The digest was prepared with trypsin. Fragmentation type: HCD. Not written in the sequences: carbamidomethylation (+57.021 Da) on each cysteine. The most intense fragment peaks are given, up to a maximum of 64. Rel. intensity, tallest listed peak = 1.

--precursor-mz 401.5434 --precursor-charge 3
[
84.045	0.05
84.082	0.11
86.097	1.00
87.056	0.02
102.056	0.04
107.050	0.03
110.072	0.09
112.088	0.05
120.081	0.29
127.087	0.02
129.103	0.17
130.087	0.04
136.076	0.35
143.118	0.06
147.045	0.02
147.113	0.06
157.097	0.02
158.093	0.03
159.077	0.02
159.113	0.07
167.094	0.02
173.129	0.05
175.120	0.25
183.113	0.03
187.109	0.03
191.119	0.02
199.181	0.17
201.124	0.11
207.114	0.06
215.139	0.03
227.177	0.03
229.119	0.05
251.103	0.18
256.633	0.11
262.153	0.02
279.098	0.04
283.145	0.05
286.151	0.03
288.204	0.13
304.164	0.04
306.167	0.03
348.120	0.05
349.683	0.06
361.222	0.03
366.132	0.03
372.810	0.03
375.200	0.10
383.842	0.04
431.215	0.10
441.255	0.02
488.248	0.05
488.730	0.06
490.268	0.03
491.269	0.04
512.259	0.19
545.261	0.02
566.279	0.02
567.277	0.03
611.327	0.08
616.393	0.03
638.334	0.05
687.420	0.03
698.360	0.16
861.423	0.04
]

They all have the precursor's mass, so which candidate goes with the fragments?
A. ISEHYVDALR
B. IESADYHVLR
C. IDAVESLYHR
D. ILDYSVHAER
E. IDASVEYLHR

(D)
Ion types: b and y; matched: 4 for A, 3 for B, 3 for C, 13 for D and 3 for E.

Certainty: 99%
Interpreted peaks:
mz,ion
86.10,imm. L/I
136.08,imm. Y
175.12,y1
512.26,y4
251.10,internal YS
199.18,a2
698.36,y6
256.63,y4++
201.12,internal LD-CO
375.20,y3
431.22,y7++
110.07,imm. H
611.33,y5
159.11,internal SV-CO
349.68,y6++
488.73,y8++
229.12,internal LD
348.12,internal DYS-H2O
112.09,imm. R-NH3
84.05,imm. E-H2O
102.06,imm. E
279.10,internal DY
304.16,y2
861.42,y7
158.09,y1-NH3
227.18,b2
286.15,y2-H2O
306.17,y5++
366.13,internal DYS
187.11,internal SV